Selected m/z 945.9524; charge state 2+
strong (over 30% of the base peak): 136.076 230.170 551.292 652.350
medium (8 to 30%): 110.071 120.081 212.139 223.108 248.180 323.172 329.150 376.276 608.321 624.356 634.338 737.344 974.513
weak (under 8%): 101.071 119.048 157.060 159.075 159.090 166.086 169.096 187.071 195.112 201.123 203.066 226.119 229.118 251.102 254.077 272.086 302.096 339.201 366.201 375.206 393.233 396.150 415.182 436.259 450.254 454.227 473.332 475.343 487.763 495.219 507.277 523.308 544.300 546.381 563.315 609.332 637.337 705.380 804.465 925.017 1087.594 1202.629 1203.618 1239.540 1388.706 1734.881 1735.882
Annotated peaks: {"166.086": "y1+", "329.150": "y2+", "1239.540": "y11+", "393.233": "b1+", "450.254": "b2+", "551.292": "b3+", "652.350": "b4+", "974.513": "b7+", "1087.594": "b8+", "1202.629": "b9+", "1388.706": "b11+", "634.338": "b4-H2O+", "523.308": "a3+", "624.356": "a4+", "159.075": "int GT", "187.071": "int DA", "195.112": "int PP", "201.123": "int LD-CO", "203.066": "int DS", "223.108": "int SY-CO", "226.119": "int PQ", "229.118": "int LD", "251.102": "int SY", "302.096": "int DAD", "323.172": "int PPQ", "339.201": "int PQL", "415.182": "int LDAD", "454.227": "int PQLD", "101.071": "imm(Q)", "120.081": "imm(F)", "136.076": "imm(Y)", "230.170": "tag ion"}
Leading candidate: [+229.1629]-YGTTPPQLDADSSYF - 99%
PTMs: a TMT 6/10/11-plex tag on the N-terminus; Elemental formula: C83[13C]4H124N17[15N]O29; Calculated mass: 1889.8886 Da; Bond coverage: 10 of 14; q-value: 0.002; From protein: Ig-like domain-containing protein (A0A3Q1M3L6); Location: 299-313; Residues whose order the peaks leave open: P5-Q7, A10-D11

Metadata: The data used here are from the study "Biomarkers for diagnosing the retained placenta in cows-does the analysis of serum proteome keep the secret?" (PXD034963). Sample organism: Bos taurus. The peptides result from digestion with trypsin. Instrument: Q Exactive.